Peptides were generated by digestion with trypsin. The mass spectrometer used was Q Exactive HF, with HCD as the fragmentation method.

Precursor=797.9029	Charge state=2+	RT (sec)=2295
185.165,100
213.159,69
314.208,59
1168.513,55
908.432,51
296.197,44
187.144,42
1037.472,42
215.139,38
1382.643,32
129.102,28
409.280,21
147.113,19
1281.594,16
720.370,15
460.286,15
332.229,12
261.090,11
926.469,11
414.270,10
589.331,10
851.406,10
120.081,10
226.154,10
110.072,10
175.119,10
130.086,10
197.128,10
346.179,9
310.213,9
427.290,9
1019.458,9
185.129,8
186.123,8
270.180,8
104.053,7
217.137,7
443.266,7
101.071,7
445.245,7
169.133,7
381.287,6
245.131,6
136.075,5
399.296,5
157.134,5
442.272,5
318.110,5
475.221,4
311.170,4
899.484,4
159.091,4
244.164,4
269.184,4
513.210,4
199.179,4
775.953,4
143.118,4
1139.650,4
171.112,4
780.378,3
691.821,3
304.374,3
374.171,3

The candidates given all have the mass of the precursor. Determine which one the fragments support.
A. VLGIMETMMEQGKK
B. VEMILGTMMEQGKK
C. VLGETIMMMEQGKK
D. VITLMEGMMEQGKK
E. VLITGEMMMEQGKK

D = VITLMEGMMEQGKK.

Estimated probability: 0.99
Fragment matches:
  147.113 y1
  332.229 y3
  460.286 y4
  589.331 y5
  720.370 y6
  851.406 y7
  908.432 y8
  1037.472 y9
  1168.513 y10
  1281.594 y11
  1382.643 y12
  691.821 y12²⁺
  213.159 b2
  314.208 b3
  427.290 b4
  129.102 y1-H2O
  130.086 y1-NH3
  1019.458 y9-H2O
  296.197 b3-H2O
  409.280 b4-H2O
  185.165 a2
  399.296 a4
  186.123 internal GK
  187.144 internal IT-CO
  197.128 internal IT-H2O
  215.139 internal IT
  217.137 internal LM-CO
  245.131 internal LM
  261.090 internal ME
  318.110 internal MEG
  346.179 internal TLM
  374.171 internal LME
  475.221 internal TLME
  101.071 imm. Q
  104.053 imm. M